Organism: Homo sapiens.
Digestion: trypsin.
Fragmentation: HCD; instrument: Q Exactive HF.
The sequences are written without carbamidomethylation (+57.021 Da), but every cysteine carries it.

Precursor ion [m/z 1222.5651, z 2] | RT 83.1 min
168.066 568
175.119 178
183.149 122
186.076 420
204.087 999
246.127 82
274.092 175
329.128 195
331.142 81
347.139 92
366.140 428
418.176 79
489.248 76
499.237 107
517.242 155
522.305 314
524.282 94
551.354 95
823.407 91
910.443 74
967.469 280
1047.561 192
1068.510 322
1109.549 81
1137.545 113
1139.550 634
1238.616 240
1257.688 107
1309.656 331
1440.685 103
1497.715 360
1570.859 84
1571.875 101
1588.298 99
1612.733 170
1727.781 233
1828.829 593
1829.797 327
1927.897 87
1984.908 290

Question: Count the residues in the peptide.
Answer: Residue count: 23.

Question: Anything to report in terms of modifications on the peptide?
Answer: No, nothing to report.

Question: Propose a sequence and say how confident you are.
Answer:
  VSCLGVTDDGMAVATGSWDSFLR - 99%

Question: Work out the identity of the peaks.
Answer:
y1: 175.12
b3-H2O: 329.13
internal-CLG: 331.14
b3: 347.14
internal-SCLG: 418.18
a5: 489.25
b5-H2O: 499.24
b5: 517.24
y4: 522.31
y6: 823.41
y7: 910.44
y8: 967.47
y9: 1068.51
y10: 1139.55
y11: 1238.62
y12: 1309.66
y13: 1440.69
y14: 1497.72
y15: 1612.73
y16: 1727.78
y17: 1828.83
y18: 1927.90
y19: 1984.91

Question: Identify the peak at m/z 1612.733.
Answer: m/z 1612.733 is identified as y15, representing the last 15 residues (DGMAVATGSWDSFLR), charge 1+.